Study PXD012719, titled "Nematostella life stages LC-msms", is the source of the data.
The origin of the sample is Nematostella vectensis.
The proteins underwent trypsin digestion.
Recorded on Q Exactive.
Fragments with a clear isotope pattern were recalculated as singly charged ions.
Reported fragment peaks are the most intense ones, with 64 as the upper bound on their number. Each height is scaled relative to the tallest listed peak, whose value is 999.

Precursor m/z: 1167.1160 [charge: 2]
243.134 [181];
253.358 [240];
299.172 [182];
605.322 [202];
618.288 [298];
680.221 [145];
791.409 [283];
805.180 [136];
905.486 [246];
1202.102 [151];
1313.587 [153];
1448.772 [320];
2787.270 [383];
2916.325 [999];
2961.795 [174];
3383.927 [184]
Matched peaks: [(605.32, "y5"), (791.41, "y7"), (1448.77, "y13"), (299.17, "b3")]
Peptide: INAITAATEASC[Carbamidomethyl]LILSVDETIK
Assignment confidence: about even, 60%
Also possible: nothing close
Precursor neutral mass: 2332.217 Da